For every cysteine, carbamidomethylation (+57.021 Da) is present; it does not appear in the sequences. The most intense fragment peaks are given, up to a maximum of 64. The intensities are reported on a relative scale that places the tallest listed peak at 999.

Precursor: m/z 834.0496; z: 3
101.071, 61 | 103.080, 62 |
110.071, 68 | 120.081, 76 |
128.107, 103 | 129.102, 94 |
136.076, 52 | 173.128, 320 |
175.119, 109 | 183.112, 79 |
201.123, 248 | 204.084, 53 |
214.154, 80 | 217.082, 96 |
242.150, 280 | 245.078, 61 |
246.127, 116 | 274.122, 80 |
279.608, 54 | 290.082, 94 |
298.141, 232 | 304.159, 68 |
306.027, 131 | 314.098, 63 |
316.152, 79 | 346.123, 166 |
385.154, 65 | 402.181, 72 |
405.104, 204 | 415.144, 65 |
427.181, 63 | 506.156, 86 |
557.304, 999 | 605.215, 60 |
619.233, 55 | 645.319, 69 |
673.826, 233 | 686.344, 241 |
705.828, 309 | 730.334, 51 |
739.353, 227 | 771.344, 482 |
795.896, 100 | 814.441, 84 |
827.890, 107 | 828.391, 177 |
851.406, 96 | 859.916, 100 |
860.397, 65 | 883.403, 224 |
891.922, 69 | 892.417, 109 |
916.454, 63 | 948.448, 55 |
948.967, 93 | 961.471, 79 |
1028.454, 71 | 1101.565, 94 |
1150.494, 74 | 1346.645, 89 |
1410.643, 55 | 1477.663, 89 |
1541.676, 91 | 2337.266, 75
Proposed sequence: VTDECIQIMGGMGFM(ox)KEPGVER 0.95
Precursor mass error: +0.1 ppm | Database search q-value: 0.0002 | From protein: Very long-chain specific acyl-CoA dehydrogenase, mitochondrial (ACADVL, P49748)
Fragment assignments:
101.071  imm(Q)
120.081  imm(F)
173.128  a2
175.119  y1
183.112  b2-H2O
201.123  b2
214.154  internal IQ-CO
217.082  internal TD
242.150  internal IQ
245.078  internal DE
246.127  internal CI-CO
274.122  internal CI
290.082  internal EC
298.141  b3-H2O
304.159  y2
316.152  b3
346.123  internal TDE
402.181  internal CIQ
405.104  internal DEC
427.181  b4-H2O
506.156  internal TDEC
557.304  y5
605.215  b5
673.826  y13-CH4SO^2
686.344  y6
705.828  y13^2
771.344  y14^2
814.441  y7
827.890  y15^2
828.391  y15^2 13C
859.916  y16-CH4SO^2
883.403  y16-NH3^2
891.922  y16^2
892.417  y16^2 13C
916.454  y17-CH4SO^2
948.448  y17^2
961.471  y8
1101.565  y10-CH4SO
1150.494  y20^2
1346.645  y13-CH4SO
1410.643  y13
1541.676  y14

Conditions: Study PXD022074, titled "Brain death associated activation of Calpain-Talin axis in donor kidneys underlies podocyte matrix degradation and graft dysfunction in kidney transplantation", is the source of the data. Species: Homo sapiens. Proteolysis was carried out with trypsin. The mass spectrometer used for acquisition was Q Exactive HF.